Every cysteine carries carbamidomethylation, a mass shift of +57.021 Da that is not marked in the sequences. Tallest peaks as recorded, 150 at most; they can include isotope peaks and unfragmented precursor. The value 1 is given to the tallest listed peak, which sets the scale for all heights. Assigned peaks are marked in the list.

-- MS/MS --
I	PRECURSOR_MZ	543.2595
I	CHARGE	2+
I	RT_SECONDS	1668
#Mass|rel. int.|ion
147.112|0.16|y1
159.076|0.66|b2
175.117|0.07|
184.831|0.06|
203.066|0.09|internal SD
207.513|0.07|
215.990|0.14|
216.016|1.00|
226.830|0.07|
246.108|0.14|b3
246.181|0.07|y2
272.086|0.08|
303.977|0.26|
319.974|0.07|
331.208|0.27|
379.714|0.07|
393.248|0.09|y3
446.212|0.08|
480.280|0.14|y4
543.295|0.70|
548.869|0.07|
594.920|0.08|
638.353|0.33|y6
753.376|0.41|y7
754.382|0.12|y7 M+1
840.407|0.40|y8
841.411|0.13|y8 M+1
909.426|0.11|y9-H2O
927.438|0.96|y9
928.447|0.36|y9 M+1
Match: SASSDSASFVK 99%
Modified residues: none
Formula: C45H72N12O19
Calculated mass: 1084.5037 Da
Precursor error: +0.7 ppm
Intensity explained: 57%
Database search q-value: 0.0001
Protein match: Carnitine O-acetyltransferase (crata, Q642H6)
Position in protein: 475-485
Protein's organism: Danio rerio
Order taken from the database: S1-A2, S6-A7

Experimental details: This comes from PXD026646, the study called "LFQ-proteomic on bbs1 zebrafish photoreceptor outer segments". This sample is of Danio rerio origin. The peptides result from digestion with trypsin. The mass spectrometer used was Q Exactive HF, with HCD as the fragmentation method.